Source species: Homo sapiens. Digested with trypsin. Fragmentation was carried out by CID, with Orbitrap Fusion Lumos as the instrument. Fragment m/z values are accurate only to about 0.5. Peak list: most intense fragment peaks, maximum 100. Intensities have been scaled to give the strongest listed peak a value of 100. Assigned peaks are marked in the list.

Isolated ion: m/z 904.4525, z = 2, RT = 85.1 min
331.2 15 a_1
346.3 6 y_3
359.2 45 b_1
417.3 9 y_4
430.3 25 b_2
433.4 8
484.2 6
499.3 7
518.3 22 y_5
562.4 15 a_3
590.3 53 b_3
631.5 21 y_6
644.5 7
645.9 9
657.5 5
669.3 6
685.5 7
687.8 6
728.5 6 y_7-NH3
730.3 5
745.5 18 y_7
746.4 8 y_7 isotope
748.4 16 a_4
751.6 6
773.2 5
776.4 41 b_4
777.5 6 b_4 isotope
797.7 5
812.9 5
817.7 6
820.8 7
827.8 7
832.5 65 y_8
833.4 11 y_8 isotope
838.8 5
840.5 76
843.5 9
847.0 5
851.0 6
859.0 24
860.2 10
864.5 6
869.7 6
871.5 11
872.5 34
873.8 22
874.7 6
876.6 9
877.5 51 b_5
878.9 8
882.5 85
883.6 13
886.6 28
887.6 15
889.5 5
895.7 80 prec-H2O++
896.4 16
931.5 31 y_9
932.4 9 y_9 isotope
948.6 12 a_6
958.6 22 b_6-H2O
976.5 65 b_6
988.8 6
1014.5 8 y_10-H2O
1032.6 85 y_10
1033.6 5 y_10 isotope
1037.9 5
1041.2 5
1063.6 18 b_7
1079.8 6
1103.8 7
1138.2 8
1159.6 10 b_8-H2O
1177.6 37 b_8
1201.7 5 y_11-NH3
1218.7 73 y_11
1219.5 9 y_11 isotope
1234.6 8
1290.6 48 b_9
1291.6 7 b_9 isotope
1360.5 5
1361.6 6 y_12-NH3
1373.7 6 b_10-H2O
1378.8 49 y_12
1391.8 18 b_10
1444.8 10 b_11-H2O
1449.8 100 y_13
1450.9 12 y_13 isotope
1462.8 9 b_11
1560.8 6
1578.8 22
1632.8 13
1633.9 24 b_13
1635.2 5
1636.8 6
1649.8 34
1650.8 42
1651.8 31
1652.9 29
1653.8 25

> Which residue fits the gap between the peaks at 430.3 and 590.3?
The spacing comes out at 160.0. That corresponds to cysteine (C) with carbamidomethylation, residue mass 160.0.

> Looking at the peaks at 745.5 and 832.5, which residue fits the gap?
That is a gap of 87.0, so it matches serine (S) (residue mass 87.0).

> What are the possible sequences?
(+229.16)-EAC(+57.02)WTVSNITAGNR
Estimated confidence: firm, 99%